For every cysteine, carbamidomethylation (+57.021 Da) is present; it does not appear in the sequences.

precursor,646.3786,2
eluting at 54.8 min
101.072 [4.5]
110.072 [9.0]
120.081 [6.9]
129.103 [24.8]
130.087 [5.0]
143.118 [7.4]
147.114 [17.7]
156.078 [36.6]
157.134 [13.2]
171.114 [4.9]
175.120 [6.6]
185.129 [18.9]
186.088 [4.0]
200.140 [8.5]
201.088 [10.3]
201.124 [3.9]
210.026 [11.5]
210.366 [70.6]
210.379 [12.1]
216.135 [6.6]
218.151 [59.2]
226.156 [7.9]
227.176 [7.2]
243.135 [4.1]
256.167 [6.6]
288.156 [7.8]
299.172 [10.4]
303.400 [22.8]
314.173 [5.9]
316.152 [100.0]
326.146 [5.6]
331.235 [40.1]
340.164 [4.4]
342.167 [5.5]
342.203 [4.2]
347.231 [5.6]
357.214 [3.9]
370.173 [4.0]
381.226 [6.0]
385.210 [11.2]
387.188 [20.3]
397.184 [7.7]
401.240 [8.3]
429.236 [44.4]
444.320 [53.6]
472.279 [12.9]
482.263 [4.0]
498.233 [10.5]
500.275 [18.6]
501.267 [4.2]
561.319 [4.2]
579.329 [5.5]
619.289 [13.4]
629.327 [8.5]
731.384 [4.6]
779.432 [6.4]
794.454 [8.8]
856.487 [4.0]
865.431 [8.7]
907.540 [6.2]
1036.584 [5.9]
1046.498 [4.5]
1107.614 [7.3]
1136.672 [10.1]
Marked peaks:
y1 +H: 156.078
y3 +PK: 381.226
y5 +PT: 579.329
y7 +SK: 794.454
y8 +L: 907.540
y9 +E: 1036.584
y10 +A: 1107.614
b2 +AL: 185.129
b3 +A: 256.167
b4 +E: 385.210
b7²⁺ +LSK: 357.214
b11: 1136.672
y5-H2O: 561.319
a2: 157.134
imm. H: 110.072
Ranked matches: {"ALAELSKPTPKH": "high"}
Mods: none | Elemental formula: C58H98N16O17 | Calculated monoisotopic mass: 1290.7296 Da | Share of listed intensity explained: 17% | Cleavages seen: 7 of 11 | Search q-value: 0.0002 | Protein match: ATP synthase F(0) complex subunit e, mitochondrial (ATPsynE, O77134) | Species: Drosophila melanogaster | Observed mass: 1290.743 Da | Stretches of unproven order: A1-L2, S6-K7, P8-T9, P10-K11

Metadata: Taxonomy: Drosophila melanogaster. Digestion protease: trypsin. Precursors were fragmented using HCD.